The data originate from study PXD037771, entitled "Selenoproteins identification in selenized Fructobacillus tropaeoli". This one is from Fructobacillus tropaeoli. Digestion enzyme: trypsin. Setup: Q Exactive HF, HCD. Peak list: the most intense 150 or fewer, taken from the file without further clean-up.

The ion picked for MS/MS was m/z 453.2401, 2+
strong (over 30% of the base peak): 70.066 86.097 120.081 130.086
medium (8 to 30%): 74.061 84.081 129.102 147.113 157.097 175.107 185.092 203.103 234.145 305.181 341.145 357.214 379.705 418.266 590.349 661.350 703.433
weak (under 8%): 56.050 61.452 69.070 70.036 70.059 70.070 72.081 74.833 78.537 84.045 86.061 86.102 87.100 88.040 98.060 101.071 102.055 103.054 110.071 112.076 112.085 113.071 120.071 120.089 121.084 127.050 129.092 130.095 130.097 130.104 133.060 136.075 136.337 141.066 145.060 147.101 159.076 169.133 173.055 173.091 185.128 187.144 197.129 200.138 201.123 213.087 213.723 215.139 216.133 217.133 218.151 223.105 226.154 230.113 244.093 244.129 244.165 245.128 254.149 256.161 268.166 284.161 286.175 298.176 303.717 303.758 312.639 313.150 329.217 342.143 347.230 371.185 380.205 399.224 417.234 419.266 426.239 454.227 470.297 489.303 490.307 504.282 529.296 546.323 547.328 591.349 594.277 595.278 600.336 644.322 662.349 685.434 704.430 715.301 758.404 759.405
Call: FPDQLSAK
Est. probability: 99%
Modifications: none | Elemental formula: C41H64N10O13 | Theoretical neutral mass: 904.4654 Da | Precursor mass error: +0.2 ppm | Matched intensity: 66% | Protein match: Uncharacterized protein (FTRO_0021300, A0A3F3GXU4) | Residues: 61-68 | Species: Fructobacillus tropaeoli | Order not shown by the fragments: none
Annotated peaks: 147.113 y_1; 218.151 y_2; 305.181 y_3; 418.266 y_4; 546.323 y_5; 661.350 y_6; 758.404 y_7; 379.705 y_7 2+; 245.128 b_2; 129.102 y_1-H2O; 130.086 y_1-NH3; 200.138 y_2-H2O; 201.123 y_2-NH3; 529.296 y_5-NH3; 644.322 y_6-NH3; 342.143 b_3-H2O; 217.133 a_2; 141.066 int SA-H2O; 159.076 int SA; 185.092 int PD-CO; 213.087 int PD; 244.093 int DQ; 341.145 int PDQ; 454.227 int PDQL; 70.066 imm(P); 84.045 imm(Q-NH3); 84.081 imm(K-NH3); 86.097 imm(L/I); 88.040 imm(D); 101.071 imm(Q); 120.081 imm(F); 87.100 imm(L/I) 13C; 121.084 imm(F) 13C; 380.205 y_7 2+ 13C; 419.266 y_4 13C; 547.328 y_5 13C; 662.349 y_6 13C; 759.405 y_7 13C
Probable co-eluting peptide: TTLTAAISK, charge 2, m/z 453.27; its peaks: 203.103 b_2; 234.145 y_2; 347.230 y_3; 417.234 b_4; 489.303 y_5; 590.349 y_6; 703.433 y_7